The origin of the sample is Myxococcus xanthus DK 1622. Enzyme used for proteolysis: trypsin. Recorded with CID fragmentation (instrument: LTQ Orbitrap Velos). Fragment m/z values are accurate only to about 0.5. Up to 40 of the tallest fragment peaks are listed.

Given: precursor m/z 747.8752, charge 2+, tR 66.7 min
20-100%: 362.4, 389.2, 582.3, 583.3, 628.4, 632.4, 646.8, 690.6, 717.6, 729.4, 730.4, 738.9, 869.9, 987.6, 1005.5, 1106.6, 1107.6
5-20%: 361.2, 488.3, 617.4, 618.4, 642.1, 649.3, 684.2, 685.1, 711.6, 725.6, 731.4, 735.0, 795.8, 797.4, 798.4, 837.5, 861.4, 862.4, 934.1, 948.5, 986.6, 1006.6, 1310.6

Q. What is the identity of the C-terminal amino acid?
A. Residue: arginine (R).

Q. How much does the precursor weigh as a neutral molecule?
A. The calculation (m/z − 1.00728) × 2 returns 1493.736 Da.

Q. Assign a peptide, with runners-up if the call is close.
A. ALGFTGSDEEVITR (0.99)

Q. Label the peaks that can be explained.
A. 488.3 y4; 617.4 y5; 861.4 y7; 948.5 y8; 1005.5 y9; 1106.6 y10; 1310.6 y12; 729.4 y6-NH3; 987.6 y9-H2O; 618.4 y11-H2O^2+; 361.2 a4; 389.2 b4 or y3; 738.9 parent-H2O^2+; 1006.6 y9 iso1; 1107.6 y10 iso1

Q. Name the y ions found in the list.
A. y4, y5, y7, y8, y9, y10 and y12.

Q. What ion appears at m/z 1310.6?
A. m/z 1310.6 corresponds to y12, i.e. the last 12 residues (GFTGSDEEVITR), charge 1+.

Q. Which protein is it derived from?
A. N-succinylarginine dihydrolase (astB, Q1DDF6), residues 73 to 86.